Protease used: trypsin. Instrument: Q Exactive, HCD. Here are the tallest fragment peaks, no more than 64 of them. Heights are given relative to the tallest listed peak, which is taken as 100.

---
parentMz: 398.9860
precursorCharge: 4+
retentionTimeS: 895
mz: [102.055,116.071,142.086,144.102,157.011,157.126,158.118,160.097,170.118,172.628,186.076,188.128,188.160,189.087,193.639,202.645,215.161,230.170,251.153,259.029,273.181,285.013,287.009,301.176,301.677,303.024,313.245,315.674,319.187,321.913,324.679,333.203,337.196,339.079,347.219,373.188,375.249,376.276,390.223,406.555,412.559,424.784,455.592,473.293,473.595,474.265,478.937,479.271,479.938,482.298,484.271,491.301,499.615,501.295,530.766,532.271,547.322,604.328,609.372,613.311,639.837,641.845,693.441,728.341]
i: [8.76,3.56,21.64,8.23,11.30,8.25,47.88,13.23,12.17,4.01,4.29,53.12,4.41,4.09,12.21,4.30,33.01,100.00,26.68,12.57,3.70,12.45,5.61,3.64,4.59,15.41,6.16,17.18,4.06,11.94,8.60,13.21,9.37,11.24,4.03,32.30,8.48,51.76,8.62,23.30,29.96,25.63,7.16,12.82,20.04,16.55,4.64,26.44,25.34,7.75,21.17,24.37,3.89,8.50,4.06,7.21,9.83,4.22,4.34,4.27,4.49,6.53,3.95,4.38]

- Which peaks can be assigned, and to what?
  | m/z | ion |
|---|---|
| 376.276 | y1 +K(+229.16) |
| 491.301 | y2 +D |
| 424.784 | y3 2+ +K(+229.16) |
| 482.298 | y4 2+ +D |
| 604.328 | y6 2+ +DE |
| 193.639 | b1 2+ +(+229.16)-R |
| 501.295 | b2 +D |
| 251.153 | b2 2+ |
| 315.674 | b3 2+ +E |
| 373.188 | b4 2+ +D |
| 406.555 | b6 3+ +K(+229.16)D |
| 473.293 | y2-H2O |
| 484.271 | b2-NH3 |
| 613.311 | b3-NH3 |
| 728.341 | b4-NH3 |
| 102.055 | imm. E |
| 230.170 | tag ion |

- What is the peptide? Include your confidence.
  (+229.16)-RDEDK(+229.16)DK(+229.16)
Assignment confidence: high, 99%
Alternatives: none

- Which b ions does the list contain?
  b1, b2, b3, b4 and b6.

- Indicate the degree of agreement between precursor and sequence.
  Expected m/z 398.9857; deviation +0.7 ppm.